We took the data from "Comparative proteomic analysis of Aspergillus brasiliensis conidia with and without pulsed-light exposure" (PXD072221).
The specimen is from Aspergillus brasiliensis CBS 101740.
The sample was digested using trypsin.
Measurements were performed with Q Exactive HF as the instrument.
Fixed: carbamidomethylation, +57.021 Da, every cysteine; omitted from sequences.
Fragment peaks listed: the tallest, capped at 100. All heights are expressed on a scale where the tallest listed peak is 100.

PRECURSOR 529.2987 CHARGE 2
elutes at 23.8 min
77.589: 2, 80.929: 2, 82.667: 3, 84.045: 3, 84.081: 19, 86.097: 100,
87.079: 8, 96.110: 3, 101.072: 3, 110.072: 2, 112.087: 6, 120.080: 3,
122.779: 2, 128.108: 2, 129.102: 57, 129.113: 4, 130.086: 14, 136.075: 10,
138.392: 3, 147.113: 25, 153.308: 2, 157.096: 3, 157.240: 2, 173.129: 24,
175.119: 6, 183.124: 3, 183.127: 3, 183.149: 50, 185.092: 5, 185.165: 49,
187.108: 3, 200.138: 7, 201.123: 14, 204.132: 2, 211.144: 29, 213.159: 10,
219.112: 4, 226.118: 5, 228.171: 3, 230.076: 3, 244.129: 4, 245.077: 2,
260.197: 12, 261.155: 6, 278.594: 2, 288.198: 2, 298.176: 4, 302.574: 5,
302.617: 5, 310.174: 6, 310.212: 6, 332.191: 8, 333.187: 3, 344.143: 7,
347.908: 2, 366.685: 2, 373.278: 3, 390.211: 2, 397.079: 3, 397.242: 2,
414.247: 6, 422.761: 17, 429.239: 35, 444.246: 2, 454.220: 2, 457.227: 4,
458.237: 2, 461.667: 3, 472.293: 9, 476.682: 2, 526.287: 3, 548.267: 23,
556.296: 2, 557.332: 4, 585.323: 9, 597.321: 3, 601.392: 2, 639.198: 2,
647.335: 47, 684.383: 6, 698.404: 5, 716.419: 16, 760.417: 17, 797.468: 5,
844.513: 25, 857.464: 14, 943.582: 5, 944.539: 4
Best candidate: ISPIVSEANK - 99%
Mods: none | Molecular formula: C46H80N12O16 | Theoretical neutral mass: 1056.5815 Da | Precursor mass error: +1.2 ppm | Explained intensity: 50% | Backbone bonds with an ion: 7 of 9 | Protein: Dienelactone hydrolase domain-containing protein (ASPBRDRAFT_45203, A0A1L9UE08) | Organism: Aspergillus brasiliensis | Residues whose order the peaks leave open: I1-S2, S6-E7
Peak assignments:
  84.045 immonium E-H2O
  84.081 immonium K-NH3
  86.097 immonium L/I
  129.102 y1-H2O
  130.086 y1-NH3
  147.113 y1
  173.129 a2
  201.123 b2
  244.129 y2-NH3
  261.155 y2
  298.176 b3
  310.212 int. PIV
  332.191 y3
  397.242 int. SPIV
  429.239 y8²⁺
  526.287 int. PIVSE
  548.267 y5
  597.321 int. PIVSEA
  647.335 y6
  760.417 y7
  857.464 y8
Probably co-isolated: IVKDEVILK, 2+, precursor 528.84. Ions: b2 213.159, y2 260.197, y3 373.278, b5 585.323, y5 601.392, y6 716.419, y7 844.513, y8 943.582